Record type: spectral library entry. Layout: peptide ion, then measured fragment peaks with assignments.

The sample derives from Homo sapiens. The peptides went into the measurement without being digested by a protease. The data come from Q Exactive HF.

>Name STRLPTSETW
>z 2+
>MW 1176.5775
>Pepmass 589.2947
           ProductMz    RelativeIntensity                label
==============================================================
              84.045                   18            imm E-H2O
              84.081                   15
              86.092                    5
              86.097                   38              imm L/I
              87.056                    4
              88.040                    9
             101.072                    6
             102.055                   14                imm E
             110.071                   11
             112.087                    4            imm R-NH3
             115.086                    4
             118.153                    9
             120.081                   21
             122.081                    9
             128.094                   10
             129.102                   17
             130.065                    4
             133.060                   14
             136.076                   17
             146.060                    5
             156.088                    4
             159.092                   26                imm W
             165.054                    4
             166.086                   15
             173.128                   14
             182.080                    9
             188.070                  100
             189.087                    4                   b2
             201.124                    4
             205.097                   53                   y1
             213.088                    4
             217.082                    6
             225.042                    3
             240.507                    4
             245.092                    7
             253.118                    7
             268.801                    4
             277.117                    5
             306.145                   25                   y2
             318.130                    4         internal TSE
             334.428                    4
             345.188                   15                   b3
             363.143                    4
             394.651                    5
             402.339                    4
             405.471                    4
             413.177                    4
             430.276                    5                   a4
             458.271                   11                   b4
             485.676                    4
             595.727                    4
             656.371                    7                   b6
             670.350                    4
             725.391                    6               b7-H2O
             743.402                    6                   b7
             844.451                   19                   a8
             872.446                   33                   b8
             929.476                    8
             945.496                   19                   a9
             955.487                    5               b9-H2O
             973.490                    6                   b9
            1012.920                    4
Posterior probability: 0.99

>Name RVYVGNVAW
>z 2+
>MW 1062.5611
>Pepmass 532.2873
           ProductMz    RelativeIntensity                label
==============================================================
              74.060                    4
              84.045                    3
              84.081                    4
              86.097                   25
              87.056                    7                imm N
              89.060                    2
              89.071                    2
              91.058                    4
             101.071                    3
             110.071                    3
             120.081                    6
             129.102                    6
             130.065                    1
             132.080                    2
             133.086                    3
             136.075                    6                imm Y
             146.060                    6
             149.045                    6
             159.091                   13                imm W
             165.054                    2
             166.086                    2
             167.055                   11
             171.112                    2
             172.071                    5
             182.081                    2
             187.086                    2               y1-H2O
             188.070                  100
             200.101                    2
             205.097                   44                   y1
             205.116                    2
             211.153                    1
             221.083                   10
             225.043                   18
             226.118                    1
             239.094                   34
             239.118                    2
             276.133                   14                   y2
             277.215                    1
             281.049                    2
             292.129                    2
             295.103                    2
             299.061                   12
             306.695                    2
             313.115                    1
             369.120                    1
             394.721                    2                 b7²⁺
             407.689                    2
             419.238                    4                   b3
             518.307                    6                   b4
             527.295                    1
             575.331                    7                   b5
             640.382                    2
             661.381                    5                   a6
             672.344                    4               b6-NH3
             689.371                   52                   b6
             725.459                    2
             743.416                    4
             760.444                   37                   a7
             771.414                    3               b7-NH3
             787.450                    2
             788.442                   13                   b7
             815.469                    1
             831.480                   22                   a8
             859.476                   13                   b8
Posterior probability: 0.99